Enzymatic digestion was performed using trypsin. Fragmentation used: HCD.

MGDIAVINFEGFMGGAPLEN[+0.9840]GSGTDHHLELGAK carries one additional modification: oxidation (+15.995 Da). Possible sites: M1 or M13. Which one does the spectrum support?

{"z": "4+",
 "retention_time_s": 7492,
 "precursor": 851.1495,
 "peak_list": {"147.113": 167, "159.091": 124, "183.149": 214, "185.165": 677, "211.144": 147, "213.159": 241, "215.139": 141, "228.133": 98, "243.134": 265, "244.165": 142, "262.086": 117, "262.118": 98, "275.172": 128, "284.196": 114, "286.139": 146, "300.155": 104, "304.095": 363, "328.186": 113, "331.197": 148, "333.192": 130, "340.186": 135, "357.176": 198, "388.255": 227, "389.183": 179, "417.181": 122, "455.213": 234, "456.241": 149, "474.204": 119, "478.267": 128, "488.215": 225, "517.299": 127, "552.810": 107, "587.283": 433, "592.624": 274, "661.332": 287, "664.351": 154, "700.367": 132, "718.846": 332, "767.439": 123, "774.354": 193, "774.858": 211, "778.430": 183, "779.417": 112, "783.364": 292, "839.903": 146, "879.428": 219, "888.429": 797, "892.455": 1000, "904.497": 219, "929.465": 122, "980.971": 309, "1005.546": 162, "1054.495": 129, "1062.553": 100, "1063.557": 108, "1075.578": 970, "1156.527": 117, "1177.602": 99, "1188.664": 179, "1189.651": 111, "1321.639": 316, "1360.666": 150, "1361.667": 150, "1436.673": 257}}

b3 at 304.095, b5 at 488.215 and b6 at 587.283 can be explained by M13 but not by M1. Site = M13; peptide = MGDIAVINFEGFM[+15.9949]GGAPLEN[+0.9840]GSGTDHHLELGAK.

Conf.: 98%
Annotated peaks:
y1 147.113
internal-PL-CO 183.149
internal-VI-CO 185.165
internal-PL 211.144
internal-VI 213.159
internal-LE-CO 215.139
internal-IN 228.133
internal-LE 243.134
internal-M[+15.9949]GG 262.086
internal-NF 262.118
y3 275.172
internal-IAV 284.196
internal-GDI 286.139
internal-DIA 300.155
b3 304.095
internal-PLE 340.186
internal-GDIA 357.176
y4 388.255
a4 389.183
b4 417.181
internal-PLEN[+0.9840] 455.213
b5 488.215
y5 517.299
b6 587.283
y17+++ 592.624
y13++ 661.332
b7 700.367
y14++ 718.846
y7 767.439
y15-H2O++ 774.354
y15-NH3++ 774.858
y15++ 783.364
y16++ 839.903
y17-H2O++ 879.428
y17++ 888.429
y8 904.497
y20++ 980.971
y21++ 1054.495
y23++ 1156.527
y11 1177.602
y13 1321.639
y14 1436.673